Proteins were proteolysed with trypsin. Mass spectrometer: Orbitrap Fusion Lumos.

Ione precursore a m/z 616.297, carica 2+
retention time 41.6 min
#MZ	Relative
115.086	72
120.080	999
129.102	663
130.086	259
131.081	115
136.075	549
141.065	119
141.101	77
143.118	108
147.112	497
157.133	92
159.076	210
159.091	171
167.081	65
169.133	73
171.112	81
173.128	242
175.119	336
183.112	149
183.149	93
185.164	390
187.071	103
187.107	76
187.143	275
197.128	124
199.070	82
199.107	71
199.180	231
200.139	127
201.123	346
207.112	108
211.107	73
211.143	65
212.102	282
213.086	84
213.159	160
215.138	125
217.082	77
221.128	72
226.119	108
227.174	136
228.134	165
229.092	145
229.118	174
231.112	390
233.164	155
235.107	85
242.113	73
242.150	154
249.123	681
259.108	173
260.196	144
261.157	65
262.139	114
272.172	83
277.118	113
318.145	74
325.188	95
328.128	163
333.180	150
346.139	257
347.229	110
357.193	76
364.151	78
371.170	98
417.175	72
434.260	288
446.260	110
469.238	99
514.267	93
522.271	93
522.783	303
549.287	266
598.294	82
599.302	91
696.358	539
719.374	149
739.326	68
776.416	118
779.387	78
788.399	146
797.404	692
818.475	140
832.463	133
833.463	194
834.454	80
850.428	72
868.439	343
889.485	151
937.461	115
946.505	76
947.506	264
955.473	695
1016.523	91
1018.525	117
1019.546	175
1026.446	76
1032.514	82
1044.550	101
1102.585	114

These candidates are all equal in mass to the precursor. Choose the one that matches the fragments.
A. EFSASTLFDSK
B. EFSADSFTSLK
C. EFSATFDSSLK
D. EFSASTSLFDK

C: EFSATFDSSLK. Matched b and y ions: 6 for A, 8 for B, 11 for C and 7 for D.

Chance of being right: 0.99
Fragment annotation:
147.112  y1
260.196  y2
347.229  y3
434.260  y4
549.287  y5
696.358  y6
797.404  y7
868.439  y8
955.473  y9
277.118  b2
364.151  b3
129.102  y1-H2O
130.086  y1-NH3
779.387  y7-H2O
850.428  y8-H2O
937.461  y9-H2O
469.238  y9-H2O^2
259.108  b2-H2O
346.139  b3-H2O
417.175  b4-H2O
249.123  a2
120.080  imm F